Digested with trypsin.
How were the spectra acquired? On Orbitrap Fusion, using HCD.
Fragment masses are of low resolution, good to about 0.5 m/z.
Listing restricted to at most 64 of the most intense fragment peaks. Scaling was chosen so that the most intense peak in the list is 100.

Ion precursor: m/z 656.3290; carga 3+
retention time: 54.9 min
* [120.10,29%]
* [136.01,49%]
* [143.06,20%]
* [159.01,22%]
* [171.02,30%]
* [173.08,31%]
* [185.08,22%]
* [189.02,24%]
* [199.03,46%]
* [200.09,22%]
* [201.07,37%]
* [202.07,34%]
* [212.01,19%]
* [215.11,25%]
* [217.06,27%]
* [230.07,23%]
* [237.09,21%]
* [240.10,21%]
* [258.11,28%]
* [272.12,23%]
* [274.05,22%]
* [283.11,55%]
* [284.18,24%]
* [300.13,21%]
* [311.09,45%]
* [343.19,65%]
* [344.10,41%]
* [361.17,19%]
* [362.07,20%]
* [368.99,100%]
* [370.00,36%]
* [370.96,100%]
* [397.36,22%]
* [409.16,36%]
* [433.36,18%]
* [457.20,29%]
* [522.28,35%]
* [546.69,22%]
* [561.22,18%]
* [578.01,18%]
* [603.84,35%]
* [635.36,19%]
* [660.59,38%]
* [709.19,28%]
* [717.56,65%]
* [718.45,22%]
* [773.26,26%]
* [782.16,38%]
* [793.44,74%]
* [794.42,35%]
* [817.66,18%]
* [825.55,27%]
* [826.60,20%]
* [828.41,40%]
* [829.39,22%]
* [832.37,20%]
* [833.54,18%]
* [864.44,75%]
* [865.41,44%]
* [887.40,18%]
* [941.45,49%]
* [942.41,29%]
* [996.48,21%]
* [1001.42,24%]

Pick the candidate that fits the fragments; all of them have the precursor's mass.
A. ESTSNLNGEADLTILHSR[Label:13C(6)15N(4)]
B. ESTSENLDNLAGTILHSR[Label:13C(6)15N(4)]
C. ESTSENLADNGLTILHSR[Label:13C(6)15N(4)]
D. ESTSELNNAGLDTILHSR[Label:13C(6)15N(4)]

B
Ion types: b and y; matched: 9 for A, 16 for B, 13 for C and 13 for D.

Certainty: near certain
Interpreted peaks: 185.08 -> y1+ | 272.12 -> y2+ | 409.16 -> y3+ | 522.28 -> y4+ | 635.36 -> y5+ | 368.99 -> y6++ | 793.44 -> y7+ | 864.44 -> y8+ | 546.69 -> y10++ | 603.84 -> y11++ | 660.59 -> y12++ | 717.56 -> y13++ | 782.16 -> y14++ | 825.55 -> y15++ | 217.06 -> b2+ | 199.03 -> b2-H2O+ | 300.13 -> b3-H2O+ | 189.02 -> a2+ | 794.42 -> y7+ M+1 | 865.41 -> y8+ M+1